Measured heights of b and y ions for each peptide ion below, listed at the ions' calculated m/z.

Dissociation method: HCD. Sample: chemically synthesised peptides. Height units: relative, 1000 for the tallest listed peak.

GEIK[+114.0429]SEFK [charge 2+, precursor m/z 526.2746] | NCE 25
(433.243, 1000) = y6++
(752.394, 890) = y5+
(510.256, 650) = y4+
(865.478, 590) = y6+
(497.764, 430) = y7++
(294.181, 400) = y2+
(187.071, 380) = b2+
(542.293, 270) = b4+
(147.113, 170) = y1+
(300.155, 150) = b3+
(905.436, 110) = b7+
(758.368, 80) = b6+
(423.224, 60) = y3+
(629.325, 40) = b5+
(376.701, 30) = y5++

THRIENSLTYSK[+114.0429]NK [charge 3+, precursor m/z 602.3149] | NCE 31
(854.437, 1000) = y6+
(419.712, 900) = b7++
(753.389, 670) = y5+
(590.326, 660) = y4+
(838.417, 390) = b7+
(476.254, 370) = b8++
(526.778, 270) = b9++
(951.501, 210) = b8+
(376.196, 190) = b6++
(261.156, 130) = y2+
(503.294, 130) = y3+
(783.915, 130) = y12++
(751.385, 90) = b6+
(967.521, 90) = y7+
(377.198, 80) = y5++
(427.722, 70) = y6++
(637.342, 70) = b5+
(1052.548, 70) = b9+
(239.114, 60) = b2+
(608.309, 50) = b10++
(319.174, 40) = b5++
(395.215, 40) = b3+
(147.113, 30) = y1+
(651.826, 30) = b11++
(772.894, 30) = b12++
(1054.553, 30) = y8+
(254.653, 20) = b4++
(527.780, 20) = y8++
(829.916, 20) = b13++

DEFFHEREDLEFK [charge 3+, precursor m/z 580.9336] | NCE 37
(294.181, 1000) = y2+
(245.077, 930) = b2+
(147.113, 660) = y1+
(601.794, 460) = y9++
(603.247, 410) = b9++
(675.328, 360) = y10++
(748.862, 240) = y11++
(481.212, 220) = b7++
(961.416, 220) = b7+
(536.308, 160) = y4+
(392.145, 140) = b3+
(533.264, 130) = y8++
(780.377, 80) = y6+
(1065.521, 80) = y8+
(423.224, 70) = y3+
(390.692, 60) = y6++
(545.733, 60) = b8++
(659.789, 60) = b10++
(724.310, 60) = b11++
(468.743, 50) = y7++
(936.479, 50) = y7+
(1202.580, 50) = y9+
(1447.612, 30) = b11+
(651.335, 20) = y5+
(1090.459, 20) = b8+

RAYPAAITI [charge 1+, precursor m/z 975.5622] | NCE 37
(391.209, 1000) = b3+
(630.336, 741) = b6+
(228.146, 593) = b2+
(559.299, 444) = b5+
(233.150, 407) = y2+
(743.420, 407) = b7+

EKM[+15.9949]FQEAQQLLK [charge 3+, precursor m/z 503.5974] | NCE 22
(629.398, 1000) = y5+
(700.435, 780) = y6+
(829.478, 540) = y7+
(501.340, 460) = y4+
(147.113, 420) = y1+
(260.197, 270) = y2+
(350.721, 180) = y6++
(373.281, 170) = y3+
(405.180, 120) = b3+
(315.203, 100) = y5++
(340.657, 70) = b5++
(440.697, 70) = b7++
(568.756, 70) = b9++
(625.298, 70) = b10++
(415.243, 60) = y7++
(479.272, 50) = y8++
(504.726, 50) = b8++
(626.324, 50) = y10++
(552.806, 40) = y9++
(680.307, 40) = b5+
(681.840, 40) = b11++
(690.371, 40) = y11++
(809.350, 40) = b6+
(251.173, 30) = y4++
(880.387, 20) = b7+
(258.145, 10) = b2+

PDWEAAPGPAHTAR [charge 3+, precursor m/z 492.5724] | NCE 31
(403.717, 1000) = y8++
(806.427, 750) = y8+
(213.087, 310) = b2+
(709.374, 300) = y7+
(326.680, 270) = y6++
(484.263, 250) = y4+
(652.353, 240) = y6+
(439.236, 180) = y9++
(355.191, 160) = y7++
(528.209, 140) = b4+
(948.501, 140) = y10+
(347.204, 120) = y3+
(599.246, 120) = b5+
(399.166, 110) = b3+
(555.300, 110) = y5+
(877.464, 110) = y9+
(242.635, 100) = y4++
(670.283, 100) = b6+
(175.119, 80) = y1+
(824.357, 70) = b8+
(474.754, 60) = y10++
(539.275, 60) = y11++
(632.315, 60) = y12++
(689.829, 40) = y13++
(1077.544, 40) = y11+
(246.156, 30) = y2+
(278.154, 20) = y5++

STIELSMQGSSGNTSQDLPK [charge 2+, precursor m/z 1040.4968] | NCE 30
(1190.565, 1000) = y12+
(244.166, 670) = y2+
(1536.696, 520) = y15+
(431.214, 510) = b4+
(1318.623, 380) = y13+
(959.479, 310) = y9+
(1046.511, 310) = y10+
(1449.664, 280) = y14+
(1133.543, 230) = y11+
(357.250, 150) = y3+
(472.277, 150) = y4+
(302.171, 130) = b3+
(544.298, 130) = b5+
(687.367, 130) = y6+
(788.415, 130) = y7+
(600.335, 120) = y5+
(189.087, 60) = b2+
(1649.780, 40) = y16+
(147.113, 30) = y1+

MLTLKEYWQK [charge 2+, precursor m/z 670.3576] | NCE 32
(245.132, 1000) = b2+
(1095.583, 880) = y8+
(881.452, 840) = y6+
(548.295, 790) = y8++
(346.180, 770) = b3+
(147.113, 650) = y1+
(753.357, 650) = y5+
(994.536, 460) = y7+
(624.314, 420) = y4+
(604.837, 410) = y9++
(461.251, 390) = y3+
(275.171, 310) = y2+
(716.401, 210) = b6+
(879.464, 200) = b7+
(1065.544, 150) = b8+
(497.771, 130) = y7++
(1208.667, 130) = y9+
(1193.602, 80) = b9+
(459.264, 60) = b4+
(587.359, 50) = b5+
(533.276, 40) = b8++
(597.305, 30) = b9++

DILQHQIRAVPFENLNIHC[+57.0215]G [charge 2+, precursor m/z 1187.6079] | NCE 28
(373.129, 1000) = y3+
(1174.669, 1000) = b10+
(1070.077, 800) = b18++
(945.005, 600) = b16++
(1200.547, 600) = y10+
(1001.547, 400) = b17++
(1130.094, 400) = y19++
(1150.092, 400) = b19++
(486.213, 200) = y4+
(952.981, 200) = y16++

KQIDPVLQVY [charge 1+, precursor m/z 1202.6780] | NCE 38
(485.272, 1000) = b4+
(370.245, 700) = b3+
(681.393, 330) = b6+
(257.161, 290) = b2+
(794.477, 190) = b7+
(182.081, 180) = y1+
(281.150, 80) = y2+
(522.292, 80) = y4+
(582.325, 80) = b5+
(922.536, 80) = b8+
(718.413, 70) = y6+
(409.208, 60) = y3+
(1021.604, 20) = b9+

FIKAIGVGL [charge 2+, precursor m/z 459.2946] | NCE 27
(189.123, 1000) = y2+
(657.429, 620) = y7+
(132.102, 410) = y1+
(729.466, 280) = b7+
(630.397, 220) = b6+
(786.487, 160) = b8+
(460.292, 100) = b4+
(261.160, 90) = b2+
(573.376, 80) = b5+
(770.513, 70) = y8+
(458.297, 40) = y5+
(288.192, 30) = y3+
(345.213, 30) = y4+
(389.255, 30) = b3+
(529.334, 20) = y6+